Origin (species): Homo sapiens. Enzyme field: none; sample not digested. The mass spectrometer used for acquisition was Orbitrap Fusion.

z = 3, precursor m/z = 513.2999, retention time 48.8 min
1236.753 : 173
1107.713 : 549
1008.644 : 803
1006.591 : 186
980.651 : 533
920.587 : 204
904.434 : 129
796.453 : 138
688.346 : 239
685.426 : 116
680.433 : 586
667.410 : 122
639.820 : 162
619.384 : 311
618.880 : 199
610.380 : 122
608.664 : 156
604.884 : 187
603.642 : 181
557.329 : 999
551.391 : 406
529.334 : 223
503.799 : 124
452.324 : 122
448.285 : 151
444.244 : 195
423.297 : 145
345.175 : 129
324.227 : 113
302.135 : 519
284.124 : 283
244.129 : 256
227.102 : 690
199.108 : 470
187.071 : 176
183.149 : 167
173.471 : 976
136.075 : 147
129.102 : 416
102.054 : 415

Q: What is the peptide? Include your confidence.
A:
* KDTVIKPLLVEPEG (0.99)

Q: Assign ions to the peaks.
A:
ion	m/z
y3	302.135
b2	244.129
b3	345.175
b4	444.244
b5	557.329
b6	685.426
b8²⁺	448.285
b9	1008.644
b10	1107.713
b11	1236.753
b11²⁺	618.880
b12²⁺	667.410
y2-H2O	187.071
y3-H2O	284.124
b2-NH3	227.102
a5	529.334
a9	980.651
internal PLL	324.227
internal PLLV	423.297
internal IKPL	452.324
E immonium	102.054

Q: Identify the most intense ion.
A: m/z 557.329 is b5: the first 5 residues (KDTVI), charge 1+.

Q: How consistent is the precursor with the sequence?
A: Calc. m/z 513.2994, error +1.0 ppm.